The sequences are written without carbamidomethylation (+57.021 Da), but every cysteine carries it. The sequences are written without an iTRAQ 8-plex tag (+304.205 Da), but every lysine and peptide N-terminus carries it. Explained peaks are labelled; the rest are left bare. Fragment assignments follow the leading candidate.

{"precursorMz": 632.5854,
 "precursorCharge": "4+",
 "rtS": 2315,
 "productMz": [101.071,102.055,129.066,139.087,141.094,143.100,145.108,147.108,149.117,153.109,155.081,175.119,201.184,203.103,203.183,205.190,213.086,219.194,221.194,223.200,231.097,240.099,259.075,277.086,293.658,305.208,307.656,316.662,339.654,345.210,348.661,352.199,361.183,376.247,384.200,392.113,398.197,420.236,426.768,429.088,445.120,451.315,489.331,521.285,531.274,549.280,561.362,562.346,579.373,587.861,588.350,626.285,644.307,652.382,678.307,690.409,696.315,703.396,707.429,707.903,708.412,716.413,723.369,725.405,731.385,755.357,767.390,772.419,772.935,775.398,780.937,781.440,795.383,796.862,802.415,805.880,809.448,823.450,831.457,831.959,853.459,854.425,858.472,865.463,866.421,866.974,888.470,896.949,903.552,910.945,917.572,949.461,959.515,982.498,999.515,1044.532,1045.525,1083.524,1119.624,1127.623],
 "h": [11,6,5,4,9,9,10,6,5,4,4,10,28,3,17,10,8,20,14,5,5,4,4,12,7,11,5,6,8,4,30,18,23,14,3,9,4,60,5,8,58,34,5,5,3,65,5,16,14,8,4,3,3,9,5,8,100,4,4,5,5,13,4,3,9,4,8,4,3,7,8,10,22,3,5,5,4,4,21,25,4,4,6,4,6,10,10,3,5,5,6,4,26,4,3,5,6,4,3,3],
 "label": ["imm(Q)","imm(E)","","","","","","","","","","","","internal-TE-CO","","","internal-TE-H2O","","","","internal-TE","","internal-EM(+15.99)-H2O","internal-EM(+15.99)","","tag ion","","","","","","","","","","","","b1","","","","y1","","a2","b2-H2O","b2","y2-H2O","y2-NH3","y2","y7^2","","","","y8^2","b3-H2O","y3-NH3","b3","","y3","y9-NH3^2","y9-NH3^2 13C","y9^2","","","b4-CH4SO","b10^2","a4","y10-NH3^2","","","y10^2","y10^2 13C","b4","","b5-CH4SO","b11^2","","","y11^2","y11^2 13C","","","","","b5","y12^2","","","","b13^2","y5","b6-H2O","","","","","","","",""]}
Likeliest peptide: DEM(+15.99)VATEQERTPLQQK
Est. probability: 0.99
Modified residues: oxidation on M3 | Molecular formula: C92[13C]14H179N29[15N]2O37S | Mass error: -3.3 ppm | Share of listed intensity explained: 53% | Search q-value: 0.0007 | Observed mass: 2526.312 Da | Order taken from the database: P12-L13

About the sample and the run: The biological source of the sample is Rattus rattus. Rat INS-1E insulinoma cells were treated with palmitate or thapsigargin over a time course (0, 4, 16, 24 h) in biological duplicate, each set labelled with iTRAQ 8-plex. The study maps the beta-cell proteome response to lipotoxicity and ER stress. The peptides result from digestion with trypsin. Run on LTQ Orbitrap Velos, fragmented with HCD.